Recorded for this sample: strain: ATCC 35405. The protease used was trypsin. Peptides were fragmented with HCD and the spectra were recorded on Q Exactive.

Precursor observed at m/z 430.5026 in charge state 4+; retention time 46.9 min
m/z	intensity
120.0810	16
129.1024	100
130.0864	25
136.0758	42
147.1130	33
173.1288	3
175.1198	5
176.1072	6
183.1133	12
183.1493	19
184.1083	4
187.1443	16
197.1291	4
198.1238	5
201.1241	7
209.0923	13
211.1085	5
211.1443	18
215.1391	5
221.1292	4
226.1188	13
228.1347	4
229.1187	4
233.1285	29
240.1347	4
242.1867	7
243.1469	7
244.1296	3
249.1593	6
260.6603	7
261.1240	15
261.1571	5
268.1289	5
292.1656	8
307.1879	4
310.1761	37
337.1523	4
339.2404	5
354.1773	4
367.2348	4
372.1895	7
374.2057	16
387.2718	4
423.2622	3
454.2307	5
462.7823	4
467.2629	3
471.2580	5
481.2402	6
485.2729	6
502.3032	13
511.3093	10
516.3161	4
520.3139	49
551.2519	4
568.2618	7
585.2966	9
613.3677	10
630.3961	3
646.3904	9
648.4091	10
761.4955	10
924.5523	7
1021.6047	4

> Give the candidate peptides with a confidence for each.
INKEVNPYLKPIYK - 99%

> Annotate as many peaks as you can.
129.1024 y1-H2O, 130.0864 y1-NH3, 136.0758 Imm-Y, 147.1130 y1, 211.1085 b2-NH3, 228.1347 b2, 260.6603 y4 2+, 292.1656 y2-H2O, 310.1761 y2, 339.2404 LKP internal, 354.1773 NKE-H2O internal, 372.1895 NKE internal, 374.2057 PYL internal, 423.2622 y3, 462.7823 y7 2+, 467.2629 b4-H2O, 471.2580 NKEV internal, 485.2729 b4, 502.3032 y4-H2O, 511.3093 y8 2+, 520.3139 y4, 648.4091 y5, 761.4955 y6, 924.5523 y7, 1021.6047 y8

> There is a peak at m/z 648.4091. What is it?
The peak at m/z 648.4091 is the ion y5, which here means the last 5 residues (KPIYK), charge 1+.

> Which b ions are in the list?
b2 and b4.

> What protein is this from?
Conserved domain protein (TDE_2369, Q73K53), residues 118 to 131.